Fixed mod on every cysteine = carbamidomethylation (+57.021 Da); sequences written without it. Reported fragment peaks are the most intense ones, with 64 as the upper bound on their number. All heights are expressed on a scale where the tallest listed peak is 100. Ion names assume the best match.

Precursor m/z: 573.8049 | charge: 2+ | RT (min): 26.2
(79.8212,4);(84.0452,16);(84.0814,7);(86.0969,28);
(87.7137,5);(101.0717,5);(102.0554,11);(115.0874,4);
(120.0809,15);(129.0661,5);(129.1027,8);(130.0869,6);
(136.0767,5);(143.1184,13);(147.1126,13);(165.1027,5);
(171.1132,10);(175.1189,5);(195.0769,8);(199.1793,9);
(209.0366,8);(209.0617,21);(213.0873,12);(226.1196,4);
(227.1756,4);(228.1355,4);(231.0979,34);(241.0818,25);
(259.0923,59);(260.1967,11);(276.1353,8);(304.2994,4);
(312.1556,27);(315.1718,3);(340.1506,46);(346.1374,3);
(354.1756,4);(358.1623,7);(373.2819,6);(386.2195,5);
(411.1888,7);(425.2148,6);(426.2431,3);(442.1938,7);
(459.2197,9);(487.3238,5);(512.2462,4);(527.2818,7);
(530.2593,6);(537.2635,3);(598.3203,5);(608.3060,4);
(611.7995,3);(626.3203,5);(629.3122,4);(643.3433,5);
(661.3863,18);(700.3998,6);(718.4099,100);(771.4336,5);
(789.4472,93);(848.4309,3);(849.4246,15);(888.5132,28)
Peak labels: 84.0452 (immonium E-H2O); 84.0814 (immonium K-NH3); 86.0969 (immonium L/I); 101.0717 (internal AG-CO); 102.0554 (a1); 129.0661 (internal AG); 129.1027 (y1-H2O); 130.0869 (y1-NH3); 143.1184 (internal VA-CO); 147.1126 (y1); 171.1132 (internal VA); 199.1793 (internal LL-CO); 227.1756 (internal LL); 228.1355 (internal NL); 231.0979 (a2); 241.0818 (b2-H2O); 259.0923 (b2); 260.1967 (y2); 340.1506 (b3-H2O); 346.1374 (internal GSSN); 358.1623 (b3); 373.2819 (y3); 386.2195 (y8-H2O^2+); 411.1888 (b4-H2O); 487.3238 (y4); 661.3863 (y6); 700.3998 (y7-H2O); 718.4099 (y7); 771.4336 (y8-H2O); 789.4472 (y8); 888.5132 (y9)
Candidate: EEVAGSSNLLK
Posterior probability: 99%
Molecular formula: C48H83N13O19 | Mass error: +2.1 ppm | Matched intensity: 72% | Bonds covered: 8 of 10 | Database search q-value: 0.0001 | Source protein: Pyruvate kinase (TGGT1_256760, A0A125YPV3) | Position in protein: 516-526

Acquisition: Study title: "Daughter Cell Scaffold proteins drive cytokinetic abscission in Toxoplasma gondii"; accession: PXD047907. Organism(s): Toxoplasma gondii GT1. Experimental condition: material: tachyzoites. Cleavage enzyme: trypsin. MS/MS acquired on Q Exactive.